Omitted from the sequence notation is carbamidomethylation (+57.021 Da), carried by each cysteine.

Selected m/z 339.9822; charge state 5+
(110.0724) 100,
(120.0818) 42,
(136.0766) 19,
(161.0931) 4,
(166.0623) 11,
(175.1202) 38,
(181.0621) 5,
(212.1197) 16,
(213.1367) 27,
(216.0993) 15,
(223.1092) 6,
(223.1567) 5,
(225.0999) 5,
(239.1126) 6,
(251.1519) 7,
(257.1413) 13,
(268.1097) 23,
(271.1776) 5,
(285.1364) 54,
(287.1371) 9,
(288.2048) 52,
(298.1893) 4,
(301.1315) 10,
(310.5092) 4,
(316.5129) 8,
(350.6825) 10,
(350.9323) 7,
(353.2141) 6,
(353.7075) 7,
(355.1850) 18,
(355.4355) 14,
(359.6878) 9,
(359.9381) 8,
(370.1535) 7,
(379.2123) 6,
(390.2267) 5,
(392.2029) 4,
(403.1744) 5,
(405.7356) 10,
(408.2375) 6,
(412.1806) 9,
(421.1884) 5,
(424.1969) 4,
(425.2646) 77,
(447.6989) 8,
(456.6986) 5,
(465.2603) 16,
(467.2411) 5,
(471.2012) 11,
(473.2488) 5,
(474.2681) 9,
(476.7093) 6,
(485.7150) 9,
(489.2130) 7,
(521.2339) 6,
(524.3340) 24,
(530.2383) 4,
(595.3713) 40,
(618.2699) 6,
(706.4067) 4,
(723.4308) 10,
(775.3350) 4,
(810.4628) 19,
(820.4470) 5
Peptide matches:
  LFHTSYHSQAVHIR (99%)
Calculated mass: 1694.8641 Da | Precursor mass error: +6.2 ppm | Matched intensity: 71% | Cleavages seen: 8 of 13 | Taxon: Homo sapiens | Measured neutral mass: 1694.875 Da
Assigned peaks:
m/z 175.1202: y1
m/z 288.2048: y2
m/z 425.2646: y3
m/z 213.1367: y3^2
m/z 524.3340: y4
m/z 595.3713: y5
m/z 298.1893: y5^2
m/z 723.4308: y6
m/z 810.4628: y7
m/z 405.7356: y7^2
m/z 474.2681: y8^2
m/z 316.5129: y8^3
m/z 271.1776: y2-17
m/z 408.2375: y3-17
m/z 706.4067: y6-17
m/z 353.7075: y6-17^2
m/z 465.2603: y8-18^2
m/z 216.0993: int. SQ
m/z 223.1567: int. HI-28
m/z 225.0999: int. HS
m/z 251.1519: int. HI
m/z 257.1413: int. FH-28
m/z 285.1364: int. FH
m/z 287.1371: int. SQA
m/z 301.1315: int. YH
m/z 424.1969: int. HSQA
m/z 489.2130: int. HTSY
m/z 110.0724: imm(H)
m/z 120.0818: imm(F)
m/z 136.0766: imm(Y)

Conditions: In terms of species, the sample is from Homo sapiens. The protein sample was treated with trypsin for digestion. Fragmentation | HCD.